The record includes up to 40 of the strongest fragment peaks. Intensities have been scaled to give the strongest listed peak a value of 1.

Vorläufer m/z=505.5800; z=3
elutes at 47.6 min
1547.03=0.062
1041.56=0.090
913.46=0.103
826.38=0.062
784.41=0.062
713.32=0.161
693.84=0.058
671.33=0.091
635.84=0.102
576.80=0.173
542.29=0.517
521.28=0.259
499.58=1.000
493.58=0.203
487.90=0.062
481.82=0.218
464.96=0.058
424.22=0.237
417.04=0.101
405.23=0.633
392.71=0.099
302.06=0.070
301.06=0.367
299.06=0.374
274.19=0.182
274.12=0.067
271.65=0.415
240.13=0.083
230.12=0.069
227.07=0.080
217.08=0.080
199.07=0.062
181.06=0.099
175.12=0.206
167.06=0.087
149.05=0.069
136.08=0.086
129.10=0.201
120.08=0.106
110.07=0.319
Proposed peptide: EDTQKELEHMVR (99%)
Mods: none
Precursor mass error: -0.9 ppm
Intensity explained: 67%
Bonds covered: 9 of 11
Protein match: D-aminoacyl-tRNA deacylase 1 (DTD1, Q8TEA8)
Measured neutral mass: 1513.718 Da
Residues the ladder does not order: E1-D2, T3-Q4
Fragment matches:
1547.03=0.062 "?"
1041.56=0.090 "y8"
913.46=0.103 "y7"
826.38=0.062 "b7-H2O"
784.41=0.062 "y6"
713.32=0.161 "b6-H2O"
693.84=0.058 "?"
671.33=0.091 "y5"
635.84=0.102 "y10++"
576.80=0.173 "y9-NH3++"
542.29=0.517 "y4"
521.28=0.259 "y8++"
499.58=1.000 "prec-H2O+++"
493.58=0.203 "?"
487.90=0.062 "?"
481.82=0.218 "?"
464.96=0.058 "?"
424.22=0.237 "y10+++"
417.04=0.101 "?"
405.23=0.633 "y3"
392.71=0.099 "y6++"
302.06=0.070 "?"
301.06=0.367 "?"
299.06=0.374 "?"
274.19=0.182 "y2"
274.12=0.067 "?"
271.65=0.415 "y4++"
240.13=0.083 "?"
230.12=0.069 "internal TQ"
227.07=0.080 "b2-H2O"
217.08=0.080 "a2"
199.07=0.062 "?"
181.06=0.099 "?"
175.12=0.206 "y1"
167.06=0.087 "?"
149.05=0.069 "?"
136.08=0.086 "?"
129.10=0.201 "?"
120.08=0.106 "?"
110.07=0.319 "imm(H)"

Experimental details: Organism: Homo sapiens. Fragmentation technique: HCD.